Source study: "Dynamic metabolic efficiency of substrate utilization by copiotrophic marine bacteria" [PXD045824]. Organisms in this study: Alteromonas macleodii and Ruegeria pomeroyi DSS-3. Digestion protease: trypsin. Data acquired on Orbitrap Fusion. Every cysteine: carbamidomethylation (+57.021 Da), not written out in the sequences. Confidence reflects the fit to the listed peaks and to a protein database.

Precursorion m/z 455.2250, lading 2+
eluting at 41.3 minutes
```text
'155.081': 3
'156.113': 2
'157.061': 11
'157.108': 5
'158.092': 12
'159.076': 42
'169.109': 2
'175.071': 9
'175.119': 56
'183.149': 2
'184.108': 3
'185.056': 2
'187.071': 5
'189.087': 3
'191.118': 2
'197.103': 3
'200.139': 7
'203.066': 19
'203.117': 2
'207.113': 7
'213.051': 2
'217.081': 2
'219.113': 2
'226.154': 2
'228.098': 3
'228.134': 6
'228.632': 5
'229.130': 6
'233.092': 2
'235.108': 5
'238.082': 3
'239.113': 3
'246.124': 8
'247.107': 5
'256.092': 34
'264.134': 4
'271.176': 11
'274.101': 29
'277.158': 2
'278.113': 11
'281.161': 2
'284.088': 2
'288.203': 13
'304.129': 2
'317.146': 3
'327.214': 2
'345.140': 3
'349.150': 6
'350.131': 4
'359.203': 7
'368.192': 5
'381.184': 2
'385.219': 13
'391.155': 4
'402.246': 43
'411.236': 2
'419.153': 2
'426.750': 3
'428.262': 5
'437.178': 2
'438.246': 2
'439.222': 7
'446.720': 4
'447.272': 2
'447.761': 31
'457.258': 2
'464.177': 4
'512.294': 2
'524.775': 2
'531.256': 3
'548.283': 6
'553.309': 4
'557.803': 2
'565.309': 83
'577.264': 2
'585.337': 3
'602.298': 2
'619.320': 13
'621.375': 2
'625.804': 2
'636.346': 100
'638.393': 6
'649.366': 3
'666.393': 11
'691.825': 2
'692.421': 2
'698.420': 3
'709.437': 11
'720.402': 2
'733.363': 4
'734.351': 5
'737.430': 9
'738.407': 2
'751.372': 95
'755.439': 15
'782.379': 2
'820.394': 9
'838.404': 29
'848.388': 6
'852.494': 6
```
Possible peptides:
1. ASDAYNLR: confident, 99%
Molecular formula: C38H60N12O14 | Calculated mass: 908.4352 Da | Matched intensity: 72% | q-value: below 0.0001 | From protein: OmpA family protein (SPOA0004, Q5LLK5) | Location: 120-127 | Taxon: Ruegeria pomeroyi | Neutral mass: 908.435 Da | Residues the ladder does not order: none
Fragment assignments: 157.108 (y1-H2O) | 158.092 (y1-NH3) | 159.076 (b2) | 175.071 (internal-SD-CO) | 175.119 (y1) | 185.056 (internal-SD-H2O) | 187.071 (internal-DA) | 200.139 (internal-NL-CO) | 203.066 (internal-SD) | 207.113 (internal-AY-CO) | 228.134 (internal-NL) | 235.108 (internal-AY) | 256.092 (b3-H2O) | 271.176 (y2-NH3) | 274.101 (b3) | 278.113 (internal-YN) | 288.203 (y2) | 317.146 (a4) | 345.140 (b4) | 349.150 (internal-AYN) | 385.219 (y3-NH3) | 402.246 (y3) | 464.177 (internal-DAYN) | 548.283 (y4-NH3) | 565.309 (y4) | 619.320 (y5-NH3) | 636.346 (y5) | 733.363 (y6-H2O) | 734.351 (y6-NH3) | 751.372 (y6) | 820.394 (y7-H2O) | 838.404 (y7)